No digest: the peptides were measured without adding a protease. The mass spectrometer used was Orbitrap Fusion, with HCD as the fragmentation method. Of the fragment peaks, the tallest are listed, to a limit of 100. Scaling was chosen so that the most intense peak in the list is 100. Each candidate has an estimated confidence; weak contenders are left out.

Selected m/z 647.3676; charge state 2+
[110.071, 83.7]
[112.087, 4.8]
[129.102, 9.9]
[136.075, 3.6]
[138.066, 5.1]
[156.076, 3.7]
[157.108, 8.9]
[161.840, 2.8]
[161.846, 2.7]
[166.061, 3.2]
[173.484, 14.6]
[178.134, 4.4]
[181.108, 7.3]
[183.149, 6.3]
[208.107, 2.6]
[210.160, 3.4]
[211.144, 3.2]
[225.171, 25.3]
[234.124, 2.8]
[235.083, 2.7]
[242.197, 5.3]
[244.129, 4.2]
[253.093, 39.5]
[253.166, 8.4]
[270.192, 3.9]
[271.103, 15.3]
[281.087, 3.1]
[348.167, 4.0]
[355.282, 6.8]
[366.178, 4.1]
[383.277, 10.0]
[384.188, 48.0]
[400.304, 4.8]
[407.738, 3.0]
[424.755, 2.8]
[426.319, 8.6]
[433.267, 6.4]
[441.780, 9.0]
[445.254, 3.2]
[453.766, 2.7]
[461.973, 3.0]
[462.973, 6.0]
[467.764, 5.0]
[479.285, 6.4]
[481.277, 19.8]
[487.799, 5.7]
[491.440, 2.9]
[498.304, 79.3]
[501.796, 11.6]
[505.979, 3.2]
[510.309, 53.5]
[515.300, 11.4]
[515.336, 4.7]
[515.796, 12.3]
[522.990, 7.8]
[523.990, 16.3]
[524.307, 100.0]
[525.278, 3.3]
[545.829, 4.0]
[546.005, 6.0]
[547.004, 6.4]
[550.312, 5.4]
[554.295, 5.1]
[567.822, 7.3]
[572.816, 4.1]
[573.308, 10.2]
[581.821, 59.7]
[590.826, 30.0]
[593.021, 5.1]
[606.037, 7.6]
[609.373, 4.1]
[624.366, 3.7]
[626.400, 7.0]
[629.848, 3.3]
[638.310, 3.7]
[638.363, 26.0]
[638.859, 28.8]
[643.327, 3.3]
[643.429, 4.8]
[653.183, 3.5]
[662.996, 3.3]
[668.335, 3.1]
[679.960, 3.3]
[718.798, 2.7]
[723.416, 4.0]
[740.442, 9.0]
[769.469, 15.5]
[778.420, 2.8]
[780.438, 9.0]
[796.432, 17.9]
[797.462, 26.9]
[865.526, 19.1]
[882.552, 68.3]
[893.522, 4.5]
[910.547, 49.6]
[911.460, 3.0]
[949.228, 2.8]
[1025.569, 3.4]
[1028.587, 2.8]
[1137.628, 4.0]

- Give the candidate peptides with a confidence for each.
  RIIDKNGIHDL
Confidence in the match: 0.99

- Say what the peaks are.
  110.071: imm. H, 112.087: imm. R-17, 242.197: a2, 244.129: DK internal, 253.093: HD internal, 253.166: b2-17, 270.192: b2, 355.282: a3, 366.178: y3-18, 383.277: b3, 384.188: y3, 481.277: b4-17, 498.304: b4, 515.300: b9-18(2+), 515.796: b9-17(2+), 524.307: b9(2+), 554.295: y5, 572.816: b10-18(2+), 573.308: b10-17(2+), 581.821: b10(2+), 609.373: b5-17, 626.400: b5, 638.363: prec-18(2+), 638.859: prec-17(2+), 668.335: y6, 723.416: b6-17, 740.442: b6, 769.469: a7, 778.420: y7-18, 780.438: b7-17, 796.432: y7, 797.462: b7, 882.552: a8, 893.522: b8-17, 910.547: b8, 911.460: y8, 1137.628: y10

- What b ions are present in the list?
  b2, b3, b4, b5, b6, b7, b8, b9 and b10.

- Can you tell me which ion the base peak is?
  The m/z 524.307 peak is b9(2+), meaning the first 9 residues (RIIDKNGIH), charge 2+.

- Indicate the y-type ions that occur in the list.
  y3, y5, y6, y7, y8 and y10.

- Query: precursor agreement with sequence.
  Referenced to the computed m/z of 647.3673, the error is +0.4 ppm.